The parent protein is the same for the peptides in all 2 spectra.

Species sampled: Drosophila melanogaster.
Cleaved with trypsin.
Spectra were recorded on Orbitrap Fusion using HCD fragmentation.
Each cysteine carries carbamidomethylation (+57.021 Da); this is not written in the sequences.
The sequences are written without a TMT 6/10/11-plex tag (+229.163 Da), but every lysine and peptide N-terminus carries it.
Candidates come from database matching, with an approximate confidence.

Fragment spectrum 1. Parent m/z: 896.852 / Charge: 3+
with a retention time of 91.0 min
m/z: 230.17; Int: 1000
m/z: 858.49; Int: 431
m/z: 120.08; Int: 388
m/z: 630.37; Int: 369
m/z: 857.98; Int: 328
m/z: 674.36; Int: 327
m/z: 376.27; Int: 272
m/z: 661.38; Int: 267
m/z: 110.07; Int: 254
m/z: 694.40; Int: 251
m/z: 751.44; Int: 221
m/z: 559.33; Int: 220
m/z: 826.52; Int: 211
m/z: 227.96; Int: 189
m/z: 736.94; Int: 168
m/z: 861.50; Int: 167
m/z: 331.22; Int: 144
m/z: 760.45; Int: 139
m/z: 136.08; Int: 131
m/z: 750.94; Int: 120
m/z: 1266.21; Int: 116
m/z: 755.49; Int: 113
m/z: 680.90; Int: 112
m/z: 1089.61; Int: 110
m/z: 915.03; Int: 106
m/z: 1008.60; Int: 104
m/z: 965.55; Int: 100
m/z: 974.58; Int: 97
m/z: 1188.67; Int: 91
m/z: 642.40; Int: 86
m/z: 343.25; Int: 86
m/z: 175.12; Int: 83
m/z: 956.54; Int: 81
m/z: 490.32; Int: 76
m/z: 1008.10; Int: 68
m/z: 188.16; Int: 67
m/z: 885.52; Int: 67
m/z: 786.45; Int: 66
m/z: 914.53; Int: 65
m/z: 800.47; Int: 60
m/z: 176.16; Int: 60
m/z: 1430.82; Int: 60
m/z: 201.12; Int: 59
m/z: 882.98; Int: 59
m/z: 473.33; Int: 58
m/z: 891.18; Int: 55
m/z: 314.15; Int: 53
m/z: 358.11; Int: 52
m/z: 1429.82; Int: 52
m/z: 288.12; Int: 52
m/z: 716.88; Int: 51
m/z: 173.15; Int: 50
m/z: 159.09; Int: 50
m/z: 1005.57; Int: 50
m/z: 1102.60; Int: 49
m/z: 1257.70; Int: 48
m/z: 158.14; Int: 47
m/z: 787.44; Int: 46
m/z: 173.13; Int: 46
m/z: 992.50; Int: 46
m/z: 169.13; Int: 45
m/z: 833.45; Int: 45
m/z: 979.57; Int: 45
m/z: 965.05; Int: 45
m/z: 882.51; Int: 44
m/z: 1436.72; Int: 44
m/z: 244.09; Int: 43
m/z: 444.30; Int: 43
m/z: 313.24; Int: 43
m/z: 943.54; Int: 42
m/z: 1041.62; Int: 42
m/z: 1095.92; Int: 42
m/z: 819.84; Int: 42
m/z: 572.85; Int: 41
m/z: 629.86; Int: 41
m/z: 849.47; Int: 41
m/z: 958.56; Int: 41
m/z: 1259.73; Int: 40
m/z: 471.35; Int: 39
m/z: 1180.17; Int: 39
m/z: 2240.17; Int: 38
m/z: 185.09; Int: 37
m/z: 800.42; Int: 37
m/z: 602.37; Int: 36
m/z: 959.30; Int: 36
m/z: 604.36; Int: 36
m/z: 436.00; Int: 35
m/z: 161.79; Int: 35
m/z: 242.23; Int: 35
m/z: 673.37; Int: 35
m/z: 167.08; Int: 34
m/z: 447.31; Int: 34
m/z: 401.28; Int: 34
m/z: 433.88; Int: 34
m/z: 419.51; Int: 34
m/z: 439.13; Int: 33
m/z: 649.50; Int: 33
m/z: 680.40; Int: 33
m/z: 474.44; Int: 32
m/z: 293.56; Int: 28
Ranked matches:
1. TIDDLKDQIVDLTVGNNK: 99%
Annotation:
* 230.17 = whole tag
* 331.22 = b1
* 376.27 = y1
* 444.30 = b2
* 490.32 = y2
* 559.33 = b3
* 572.85 = b6++
* 604.36 = y3
* 630.37 = b7++
* 661.38 = y4
* 674.36 = b4
* 694.40 = b8++
* 750.94 = b9++
* 760.45 = y5
* 787.44 = b5
* 800.47 = b10++
* 849.47 = b11-NH3++
* 857.98 = b11++
* 858.49 = b11++ iso1
* 861.50 = y6
* 891.18 = prec-NH3+++
* 914.53 = b12++
* 915.03 = b12++ iso1
* 956.54 = b13-NH3++
* 965.05 = b13++
* 965.55 = b13++ iso1
* 974.58 = y7
* 1005.57 = b14-H2O++
* 1008.10 = y14++
* 1008.60 = y14++ iso1
* 1089.61 = y8
* 1188.67 = y9
* 1259.73 = b7
* 1429.82 = y11
* 1430.82 = y11 iso1

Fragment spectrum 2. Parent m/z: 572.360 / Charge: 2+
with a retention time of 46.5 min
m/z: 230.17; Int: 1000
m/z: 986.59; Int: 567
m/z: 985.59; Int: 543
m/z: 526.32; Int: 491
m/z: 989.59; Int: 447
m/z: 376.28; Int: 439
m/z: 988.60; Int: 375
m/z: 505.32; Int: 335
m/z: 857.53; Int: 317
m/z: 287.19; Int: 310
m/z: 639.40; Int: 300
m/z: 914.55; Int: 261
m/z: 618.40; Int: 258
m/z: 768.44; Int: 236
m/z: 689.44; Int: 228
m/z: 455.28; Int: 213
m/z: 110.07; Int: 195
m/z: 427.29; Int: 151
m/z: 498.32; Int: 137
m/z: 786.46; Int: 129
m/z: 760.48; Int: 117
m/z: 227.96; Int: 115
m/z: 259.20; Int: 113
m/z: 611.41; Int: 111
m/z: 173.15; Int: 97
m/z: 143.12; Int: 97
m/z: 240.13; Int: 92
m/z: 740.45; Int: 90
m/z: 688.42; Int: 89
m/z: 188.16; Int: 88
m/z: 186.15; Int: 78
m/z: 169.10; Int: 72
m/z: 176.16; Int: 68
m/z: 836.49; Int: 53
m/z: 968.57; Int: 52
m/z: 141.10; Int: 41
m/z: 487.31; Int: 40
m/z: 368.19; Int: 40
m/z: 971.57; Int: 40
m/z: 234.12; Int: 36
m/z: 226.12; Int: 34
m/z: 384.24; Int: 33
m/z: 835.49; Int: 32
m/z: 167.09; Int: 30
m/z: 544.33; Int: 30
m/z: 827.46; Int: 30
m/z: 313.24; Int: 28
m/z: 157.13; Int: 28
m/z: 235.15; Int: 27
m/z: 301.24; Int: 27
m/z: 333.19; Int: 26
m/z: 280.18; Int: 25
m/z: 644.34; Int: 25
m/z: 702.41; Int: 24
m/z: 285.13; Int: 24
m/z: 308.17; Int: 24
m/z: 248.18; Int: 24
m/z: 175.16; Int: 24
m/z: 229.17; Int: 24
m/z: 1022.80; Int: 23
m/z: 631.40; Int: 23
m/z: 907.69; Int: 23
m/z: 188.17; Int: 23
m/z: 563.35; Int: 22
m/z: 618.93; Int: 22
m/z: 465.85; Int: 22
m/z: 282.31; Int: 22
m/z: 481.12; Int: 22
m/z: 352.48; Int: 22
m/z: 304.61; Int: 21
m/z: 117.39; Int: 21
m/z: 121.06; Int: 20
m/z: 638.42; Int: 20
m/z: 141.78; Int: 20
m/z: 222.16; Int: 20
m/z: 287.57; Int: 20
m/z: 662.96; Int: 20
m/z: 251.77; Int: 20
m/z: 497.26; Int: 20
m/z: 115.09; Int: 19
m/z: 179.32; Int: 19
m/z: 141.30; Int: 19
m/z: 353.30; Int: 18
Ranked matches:
1. GPAAIQ[+0.9840]K: 99%
Annotation:
* 230.17 = whole tag
* 240.13 = internal PAA
* 259.20 = a1
* 287.19 = b1
* 376.28 = y1
* 384.24 = b2
* 427.29 = a3
* 455.28 = b3
* 487.31 = y2-H2O
* 498.32 = a4
* 505.32 = y2
* 526.32 = b4
* 563.35 = prec-H2O++
* 611.41 = a5
* 618.40 = y3
* 639.40 = b5
* 689.44 = y4
* 740.45 = a6
* 760.48 = y5
* 768.44 = b6
* 857.53 = y6

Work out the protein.
Keratin, type I cytoskeletal 9 (KRT9, P35527, Homo sapiens).

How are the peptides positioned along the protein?
GPAAIQK (193-199), TIDDLKDQIVDLTVGNNK (207-224).

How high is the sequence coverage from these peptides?
Sequence coverage is 4% (25 of 623 residues).